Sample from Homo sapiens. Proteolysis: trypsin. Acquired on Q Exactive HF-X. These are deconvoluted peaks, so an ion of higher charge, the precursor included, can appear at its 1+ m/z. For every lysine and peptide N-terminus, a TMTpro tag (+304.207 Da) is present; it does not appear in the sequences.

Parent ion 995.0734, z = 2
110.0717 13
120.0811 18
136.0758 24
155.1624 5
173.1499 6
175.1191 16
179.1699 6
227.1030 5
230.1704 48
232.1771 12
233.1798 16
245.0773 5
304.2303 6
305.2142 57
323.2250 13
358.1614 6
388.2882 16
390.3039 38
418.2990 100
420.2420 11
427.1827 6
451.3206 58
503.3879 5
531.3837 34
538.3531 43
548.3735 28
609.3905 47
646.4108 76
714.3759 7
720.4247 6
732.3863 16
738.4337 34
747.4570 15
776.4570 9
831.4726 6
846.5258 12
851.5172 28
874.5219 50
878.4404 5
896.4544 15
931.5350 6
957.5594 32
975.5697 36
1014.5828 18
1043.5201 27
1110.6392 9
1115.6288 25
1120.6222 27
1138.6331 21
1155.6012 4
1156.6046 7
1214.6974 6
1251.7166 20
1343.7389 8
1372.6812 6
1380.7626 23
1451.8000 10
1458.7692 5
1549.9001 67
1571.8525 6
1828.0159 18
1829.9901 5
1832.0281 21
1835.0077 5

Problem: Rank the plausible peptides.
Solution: LLDEVTYLEASK (confidence 0.99)

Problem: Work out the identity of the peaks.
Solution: 136.0758 [imm(Y)]; 245.0773 [DE internal]; 305.2142 [cleaved tag]; 358.1614 [LDE internal]; 390.3039 [a1]; 418.2990 [b1]; 451.3206 [y1]; 503.3879 [a2]; 531.3837 [b2]; 538.3531 [y2]; 609.3905 [y3]; 646.4108 [b3]; 720.4247 [y4-H2O]; 738.4337 [y4]; 846.5258 [a5]; 851.5172 [y5]; 874.5219 [b5]; 957.5594 [b6-H2O]; 975.5697 [b6]; 1014.5828 [y6]; 1110.6392 [a7]; 1115.6288 [y7]; 1120.6222 [b7-H2O]; 1138.6331 [b7]; 1214.6974 [y8]; 1251.7166 [b8]; 1343.7389 [y9]; 1380.7626 [b9]; 1451.8000 [b10]; 1458.7692 [y10]; 1571.8525 [y11]

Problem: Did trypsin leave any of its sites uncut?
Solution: No missed sites.

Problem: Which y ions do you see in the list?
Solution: y1, y2, y3, y4, y5, y6, y7, y8, y9, y10 and y11.

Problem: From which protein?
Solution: Cytochrome P450 2J2 (CYP2J2, P51589), residues 214 to 225.

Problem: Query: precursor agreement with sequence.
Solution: The calculated m/z equals 995.0736; accordingly, the error equals -0.2 ppm.